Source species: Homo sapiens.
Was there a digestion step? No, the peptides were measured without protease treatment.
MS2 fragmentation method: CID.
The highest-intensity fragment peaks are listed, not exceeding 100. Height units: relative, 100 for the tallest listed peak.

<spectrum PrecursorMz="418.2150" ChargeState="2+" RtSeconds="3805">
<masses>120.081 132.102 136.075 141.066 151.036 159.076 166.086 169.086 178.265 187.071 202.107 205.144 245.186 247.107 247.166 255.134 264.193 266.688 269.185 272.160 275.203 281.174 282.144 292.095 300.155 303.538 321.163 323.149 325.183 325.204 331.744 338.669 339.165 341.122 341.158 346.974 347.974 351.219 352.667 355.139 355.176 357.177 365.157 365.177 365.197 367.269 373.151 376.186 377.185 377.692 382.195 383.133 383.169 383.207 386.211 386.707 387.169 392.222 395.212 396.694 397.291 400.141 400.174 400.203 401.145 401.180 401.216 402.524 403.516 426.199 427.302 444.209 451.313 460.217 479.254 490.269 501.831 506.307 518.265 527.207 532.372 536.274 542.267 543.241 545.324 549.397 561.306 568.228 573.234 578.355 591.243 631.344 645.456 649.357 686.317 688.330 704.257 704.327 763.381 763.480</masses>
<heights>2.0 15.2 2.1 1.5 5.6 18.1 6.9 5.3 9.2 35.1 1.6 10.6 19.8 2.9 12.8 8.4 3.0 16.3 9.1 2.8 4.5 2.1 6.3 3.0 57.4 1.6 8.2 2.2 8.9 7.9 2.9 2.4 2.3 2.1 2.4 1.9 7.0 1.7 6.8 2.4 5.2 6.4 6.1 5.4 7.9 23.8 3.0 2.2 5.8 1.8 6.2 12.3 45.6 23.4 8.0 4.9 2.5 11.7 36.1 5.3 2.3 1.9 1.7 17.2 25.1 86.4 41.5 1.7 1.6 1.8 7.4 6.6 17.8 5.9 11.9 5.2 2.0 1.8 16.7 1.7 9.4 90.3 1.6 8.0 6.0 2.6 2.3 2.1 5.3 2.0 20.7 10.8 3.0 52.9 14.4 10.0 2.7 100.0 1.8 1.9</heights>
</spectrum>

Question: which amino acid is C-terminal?
Residue: leucine or isoleucine (L/I).

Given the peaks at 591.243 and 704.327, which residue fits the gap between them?
Taking the difference yields 113.084, in agreement with leucine or isoleucine (L/I), residue mass 113.084.

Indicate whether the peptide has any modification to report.
Yes; oxidation on M6.

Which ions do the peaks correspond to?
132.102 is y1 +I, 245.186 is y2 +L, 392.222 is y3 +M(ox), 479.254 is y4 +S, 536.274 is y5 +G, 649.357 is y6 +L, 187.071 is b2 +DA, 300.155 is b3 +L, 357.177 is b4 +G, 444.209 is b5 +S, 591.243 is b6 +M(ox), 704.327 is b7 +L, 518.265 is y5-H2O, 631.344 is y6-H2O, 282.144 is b3-H2O, 339.165 is b4-H2O, 426.199 is b5-H2O, 573.234 is b6-H2O, 686.317 is b7-H2O, 159.076 is a2, 272.160 is a3, 292.095 is internal GSM(ox)

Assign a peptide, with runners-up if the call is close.
DALGSM(ox)LI, probability 99%